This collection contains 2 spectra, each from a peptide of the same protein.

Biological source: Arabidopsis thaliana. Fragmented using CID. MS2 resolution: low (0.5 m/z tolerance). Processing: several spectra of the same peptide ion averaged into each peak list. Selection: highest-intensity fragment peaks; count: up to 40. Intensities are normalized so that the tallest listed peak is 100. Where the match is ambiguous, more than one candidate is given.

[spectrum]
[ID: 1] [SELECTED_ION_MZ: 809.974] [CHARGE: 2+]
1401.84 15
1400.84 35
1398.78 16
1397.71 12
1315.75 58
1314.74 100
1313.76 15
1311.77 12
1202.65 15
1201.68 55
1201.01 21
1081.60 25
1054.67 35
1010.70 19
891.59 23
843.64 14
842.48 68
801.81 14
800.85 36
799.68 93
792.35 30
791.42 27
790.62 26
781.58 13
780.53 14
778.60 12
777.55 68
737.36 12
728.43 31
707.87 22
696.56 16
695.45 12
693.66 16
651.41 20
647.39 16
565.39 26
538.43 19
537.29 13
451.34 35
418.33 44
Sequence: (+304.21)-LFYNPAASK(+304.21) - near certain
Ions assigned: 451.34: y_1, 538.43: y_2, 777.55: y_5, 891.59: y_6, 1054.67: y_7, 1201.68: y_8, 418.33: b_1, 565.39: b_2, 728.43: b_3, 842.48: b_4, 1010.70: b_6, 1081.60: b_7, 537.29: a_2, 778.60: y_5 13C, 843.64: b_4 13C, 1202.65: y_8 13C

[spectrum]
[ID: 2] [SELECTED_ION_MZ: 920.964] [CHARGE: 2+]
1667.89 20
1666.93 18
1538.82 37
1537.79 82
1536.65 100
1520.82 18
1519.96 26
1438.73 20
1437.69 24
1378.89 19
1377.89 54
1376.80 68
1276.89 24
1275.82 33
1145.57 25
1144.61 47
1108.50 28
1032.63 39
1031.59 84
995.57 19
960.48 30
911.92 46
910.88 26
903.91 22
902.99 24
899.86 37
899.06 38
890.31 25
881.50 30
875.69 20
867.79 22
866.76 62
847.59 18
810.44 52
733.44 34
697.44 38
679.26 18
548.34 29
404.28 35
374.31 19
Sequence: (+304.21)-C(+57.02)TMIANLTVEGGDR - near certain
Ions assigned: 404.28: y_4, 733.44: y_7, 960.48: y_9, 1031.59: y_10, 1144.61: y_11, 1275.82: y_12, 1376.80: y_13, 697.44: b_3, 810.44: b_4, 881.50: b_5, 995.57: b_6, 1108.50: b_7, 1437.69: b_10, 1666.93: b_13, 548.34: b_2-H2O, 679.26: b_3-H2O, 911.92: parent-H2O 2+, 1032.63: y_10 13C, 1145.57: y_11 13C, 1276.89: y_12 13C, 1377.89: y_13 13C, 1438.73: b_10 13C, 1667.89: b_13 13C

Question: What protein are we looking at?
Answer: Protein POST-ILLUMINATION CHLOROPHYLL FLUORESCENCE INCREASE, chloroplastic (PIFI, Q9LVZ5).

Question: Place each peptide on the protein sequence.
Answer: LFYNPAASK (95-103), CTMIANLTVEGGDR (218-231).

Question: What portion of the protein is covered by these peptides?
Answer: The coverage comes to 23 of 268 residues, or 9%.